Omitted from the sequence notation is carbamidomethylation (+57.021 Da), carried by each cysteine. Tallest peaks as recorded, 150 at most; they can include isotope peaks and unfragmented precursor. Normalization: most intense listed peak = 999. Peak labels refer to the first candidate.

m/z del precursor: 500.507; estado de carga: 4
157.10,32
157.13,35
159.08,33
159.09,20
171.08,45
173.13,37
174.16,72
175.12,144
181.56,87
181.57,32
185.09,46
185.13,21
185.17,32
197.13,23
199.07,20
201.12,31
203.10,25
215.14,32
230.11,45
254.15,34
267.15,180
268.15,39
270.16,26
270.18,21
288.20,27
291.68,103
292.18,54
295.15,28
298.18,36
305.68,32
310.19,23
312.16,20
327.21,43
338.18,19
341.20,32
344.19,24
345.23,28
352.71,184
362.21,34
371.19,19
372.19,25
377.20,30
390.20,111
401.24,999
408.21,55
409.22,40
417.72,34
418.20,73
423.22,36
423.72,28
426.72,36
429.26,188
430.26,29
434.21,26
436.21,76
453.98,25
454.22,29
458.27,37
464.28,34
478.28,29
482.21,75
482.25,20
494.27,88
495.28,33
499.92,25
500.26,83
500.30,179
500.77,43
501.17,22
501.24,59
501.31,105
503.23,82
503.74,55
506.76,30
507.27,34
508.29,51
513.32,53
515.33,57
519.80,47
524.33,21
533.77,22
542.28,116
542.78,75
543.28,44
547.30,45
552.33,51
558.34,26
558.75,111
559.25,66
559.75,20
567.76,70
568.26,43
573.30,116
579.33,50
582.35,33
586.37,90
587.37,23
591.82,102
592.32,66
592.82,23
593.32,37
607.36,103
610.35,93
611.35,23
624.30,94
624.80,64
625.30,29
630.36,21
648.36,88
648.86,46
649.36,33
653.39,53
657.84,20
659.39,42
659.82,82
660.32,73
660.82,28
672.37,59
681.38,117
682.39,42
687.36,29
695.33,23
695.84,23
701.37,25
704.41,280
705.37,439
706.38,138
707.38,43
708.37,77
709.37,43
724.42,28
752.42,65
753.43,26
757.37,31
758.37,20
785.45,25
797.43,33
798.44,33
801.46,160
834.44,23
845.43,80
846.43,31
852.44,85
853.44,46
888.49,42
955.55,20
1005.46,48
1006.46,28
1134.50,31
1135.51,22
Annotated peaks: 159.09: immonium W, 175.12: y1, 305.68: b4^2+, 310.19: b2-NH3, 327.21: b2, 338.18: y2, 341.20: b5^2+, 409.22: y3, 423.22: y6^2+, 423.72: y6^2+ M+1, 503.23: y7^2+, 503.74: y7^2+ M+1, 558.75: y8-H2O^2+, 559.25: y8-H2O^2+ M+1, 559.75: y8-H2O^2+ M+2, 567.76: y8^2+, 568.26: y8^2+ M+1, 579.33: y4, 582.35: a4, 610.35: b4, 611.35: b4 M+1, 624.30: y9^2+, 624.80: y9^2+ M+1, 625.30: y9^2+ M+2, 653.39: a5, 659.82: y10^2+, 660.32: y10^2+ M+1, 660.82: y10^2+ M+2, 681.38: b5, 682.39: b5 M+1, 695.33: y11^2+, 695.84: y11^2+ M+1, 708.37: y5, 709.37: y5 M+1, 724.42: a6, 752.42: b6, 753.43: b6 M+1, 845.43: y6, 846.43: y6 M+1, 1005.46: y7, 1006.46: y7 M+1, 1134.50: y8, 1135.51: y8 M+1
First choice: K[Acetyl]RPWAALECHEK[Acetyl]AYR
Confidence: very likely, 90%
Also possible: nothing close
Calculated monoisotopic mass: 1997.9894 Da; Intensity explained: 23%; Cleavages seen: 12 of 14; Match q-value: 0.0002; Organism: Saccharomyces cerevisiae; Measured neutral mass: 1997.999 Da; Order not shown by the fragments: K1-R2, P3-W4

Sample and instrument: In terms of species, the sample is from Saccharomyces cerevisiae. The digestion used trypsin. The peptide ions were fragmented by HCD; the mass spectrometer was Orbitrap Eclipse.